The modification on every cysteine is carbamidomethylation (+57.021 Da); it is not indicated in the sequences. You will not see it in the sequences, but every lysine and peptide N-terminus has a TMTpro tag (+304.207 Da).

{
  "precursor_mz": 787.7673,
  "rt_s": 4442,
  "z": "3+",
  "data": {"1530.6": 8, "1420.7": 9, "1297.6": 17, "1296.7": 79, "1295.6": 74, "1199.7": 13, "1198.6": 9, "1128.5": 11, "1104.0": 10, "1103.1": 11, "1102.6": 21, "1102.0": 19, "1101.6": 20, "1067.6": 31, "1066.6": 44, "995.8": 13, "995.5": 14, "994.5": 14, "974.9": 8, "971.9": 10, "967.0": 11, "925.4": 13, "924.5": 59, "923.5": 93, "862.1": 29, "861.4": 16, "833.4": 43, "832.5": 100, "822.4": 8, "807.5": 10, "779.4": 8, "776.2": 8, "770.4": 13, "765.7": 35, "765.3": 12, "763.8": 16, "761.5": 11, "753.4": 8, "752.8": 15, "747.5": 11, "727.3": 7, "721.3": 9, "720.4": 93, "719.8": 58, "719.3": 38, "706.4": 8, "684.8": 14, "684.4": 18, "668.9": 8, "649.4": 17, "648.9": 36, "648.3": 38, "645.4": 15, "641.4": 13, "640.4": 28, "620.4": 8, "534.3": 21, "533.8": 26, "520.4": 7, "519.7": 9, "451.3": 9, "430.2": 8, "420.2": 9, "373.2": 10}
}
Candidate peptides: {"DVTVLPHPGFAPGEPLPASR": 0.99}
Mass error: -0.5 ppm
Source protein: Malonyl CoA-acyl carrier protein transacylase (KY5_7338, A0A291QLG2)
Location: 3583-3602
Taxon: Streptomyces formicae
Neutral mass: 2360.280 Da
Order taken from the database: V2-T3, P6-H7, G9-F10, P12-E14, P15-L16, P17-R20
Peak identities: b1 at 420.2; y4 at 430.2; b7^2 at 533.8; b3 at 620.4; y6 at 640.4; y6 iso1 at 641.4; y13^2 or y19^3 at 648.3; b10^2 at 684.4; b4 at 719.3; b11^2 at 720.4; y15^2 at 765.7; y16^2 at 822.4; b5 at 832.5; b5 iso1 at 833.4; b14^2 at 861.4; y9 at 923.5; y9 iso1 at 924.5; b16^2 at 967.0; y19^2 at 971.9; y10 at 994.5; b7 at 1066.6; b7 iso1 at 1067.6; y12 at 1198.6; y13 at 1295.6; b11-H2O at 1420.7

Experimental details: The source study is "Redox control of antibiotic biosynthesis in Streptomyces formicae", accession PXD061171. organism=Streptomyces formicae. Sample conditions: material: whole-cell biomass; medium: SFM agar; time: 5 days growth. Digestion was done with trypsin. Spectra from Orbitrap Eclipse, fragmentation method CID. Expect fragment mass errors of up to 0.5 m/z.